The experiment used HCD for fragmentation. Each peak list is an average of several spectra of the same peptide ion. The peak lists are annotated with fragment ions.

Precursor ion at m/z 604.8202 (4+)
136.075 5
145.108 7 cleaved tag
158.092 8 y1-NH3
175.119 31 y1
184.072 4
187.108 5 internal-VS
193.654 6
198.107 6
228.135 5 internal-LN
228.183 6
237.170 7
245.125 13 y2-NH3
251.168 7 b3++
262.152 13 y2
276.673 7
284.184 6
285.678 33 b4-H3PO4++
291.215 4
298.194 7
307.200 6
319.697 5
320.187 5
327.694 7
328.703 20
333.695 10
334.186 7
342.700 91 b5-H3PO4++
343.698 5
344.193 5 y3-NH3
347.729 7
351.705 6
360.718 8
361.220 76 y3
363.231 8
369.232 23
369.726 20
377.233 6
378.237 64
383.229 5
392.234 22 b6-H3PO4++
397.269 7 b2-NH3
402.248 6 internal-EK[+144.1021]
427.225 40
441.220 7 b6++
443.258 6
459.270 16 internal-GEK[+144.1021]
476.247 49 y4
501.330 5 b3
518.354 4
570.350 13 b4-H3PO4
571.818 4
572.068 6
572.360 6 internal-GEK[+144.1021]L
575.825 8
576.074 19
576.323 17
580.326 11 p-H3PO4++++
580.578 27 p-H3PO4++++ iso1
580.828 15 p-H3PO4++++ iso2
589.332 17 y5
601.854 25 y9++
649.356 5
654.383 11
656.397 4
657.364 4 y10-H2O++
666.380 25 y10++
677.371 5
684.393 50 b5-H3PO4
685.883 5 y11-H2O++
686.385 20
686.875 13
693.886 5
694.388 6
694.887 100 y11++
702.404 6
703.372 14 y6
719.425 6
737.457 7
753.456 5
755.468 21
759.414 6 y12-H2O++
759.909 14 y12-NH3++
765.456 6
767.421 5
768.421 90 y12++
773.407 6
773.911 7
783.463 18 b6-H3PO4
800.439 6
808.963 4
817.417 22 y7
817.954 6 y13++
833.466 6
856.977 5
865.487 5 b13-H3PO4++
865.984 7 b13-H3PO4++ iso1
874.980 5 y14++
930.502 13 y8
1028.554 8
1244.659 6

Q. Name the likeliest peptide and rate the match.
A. [+144.1021]-RISS[+79.9663]NVFGEK[+144.1021]LNNLDVSR (0.95)